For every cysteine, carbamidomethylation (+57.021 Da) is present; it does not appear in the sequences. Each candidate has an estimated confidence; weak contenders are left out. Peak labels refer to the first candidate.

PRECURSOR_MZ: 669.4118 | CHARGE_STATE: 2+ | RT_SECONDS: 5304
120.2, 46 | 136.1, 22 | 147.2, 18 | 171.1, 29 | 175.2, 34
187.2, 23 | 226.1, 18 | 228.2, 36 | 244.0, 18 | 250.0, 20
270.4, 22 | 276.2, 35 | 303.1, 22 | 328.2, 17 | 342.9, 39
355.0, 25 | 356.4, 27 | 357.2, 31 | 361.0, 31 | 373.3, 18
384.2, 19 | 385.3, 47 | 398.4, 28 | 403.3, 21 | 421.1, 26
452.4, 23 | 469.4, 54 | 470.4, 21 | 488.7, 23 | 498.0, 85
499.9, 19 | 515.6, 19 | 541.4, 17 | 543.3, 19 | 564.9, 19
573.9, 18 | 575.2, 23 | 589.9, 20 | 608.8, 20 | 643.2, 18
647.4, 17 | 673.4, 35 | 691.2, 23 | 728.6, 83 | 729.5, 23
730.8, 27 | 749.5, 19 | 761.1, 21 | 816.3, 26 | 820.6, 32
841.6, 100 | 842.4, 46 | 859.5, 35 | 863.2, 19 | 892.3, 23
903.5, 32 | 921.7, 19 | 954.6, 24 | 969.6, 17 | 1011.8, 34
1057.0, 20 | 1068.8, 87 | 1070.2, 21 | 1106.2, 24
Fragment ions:
- 175.2: y1+ +R
- 385.3: y3+ +PL
- 728.6: y6+ +TEI
- 841.6: y7+ +L
- 954.6: y8+ +L
- 1011.8: y9+ +G
- 1068.8: y10+ +G
- 171.1: b2+ +LG
- 384.2: b5+ +VGG
- 729.5: y6+ iso1
- 842.4: y7+ iso1
Putative IDs: {"LGVGGLLTEIPLR": 0.99}
Molecular formula: C61H108N16O17
Calculated monoisotopic mass: 1336.8078 Da
Intensity explained: 28%
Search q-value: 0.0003
Order taken from the database: L1-G2, T8-I10, P11-L12

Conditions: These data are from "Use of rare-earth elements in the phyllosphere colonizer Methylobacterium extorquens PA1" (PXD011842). Derived from Methylorubrum extorquens PA1. Conditions of this sample: strain: PA1; material: bacterial cells. The digesting enzyme was trypsin. Fragmentation by HCD; spectra measured on Orbitrap Fusion. Fragments were measured at unit resolution, so match them within 0.5 m/z.